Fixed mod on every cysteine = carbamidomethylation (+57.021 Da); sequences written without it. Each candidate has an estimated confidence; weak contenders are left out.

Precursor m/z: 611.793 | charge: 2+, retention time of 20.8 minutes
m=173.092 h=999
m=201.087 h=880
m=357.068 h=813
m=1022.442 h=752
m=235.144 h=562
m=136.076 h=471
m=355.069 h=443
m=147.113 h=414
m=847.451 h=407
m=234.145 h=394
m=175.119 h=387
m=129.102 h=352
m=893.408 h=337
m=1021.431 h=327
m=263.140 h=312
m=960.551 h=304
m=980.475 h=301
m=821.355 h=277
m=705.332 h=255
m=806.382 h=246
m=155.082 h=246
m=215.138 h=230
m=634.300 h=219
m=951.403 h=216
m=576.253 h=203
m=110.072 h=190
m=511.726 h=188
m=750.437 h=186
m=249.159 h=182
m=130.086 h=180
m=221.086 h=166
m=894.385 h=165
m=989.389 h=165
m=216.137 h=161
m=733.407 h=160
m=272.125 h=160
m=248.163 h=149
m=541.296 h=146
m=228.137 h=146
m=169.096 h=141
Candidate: ESLSTAAECVR (confidence 0.90)
Mods: only the fixed ones
Molecular formula: C48H83N15O20S
Share of listed intensity explained: 11%
Bonds covered: 5 of 10
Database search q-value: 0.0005
Peak labels:
mz,ion
175.12,y_1+
634.30,y_5+
705.33,y_6+
806.38,y_7+
893.41,y_8+

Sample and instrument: The sample was sourced from Bos taurus. Recorded for this sample: strain: Holstein; material: rumen epithelium. Enzyme: trypsin. MS/MS on Q Exactive HF, fragmentation by HCD.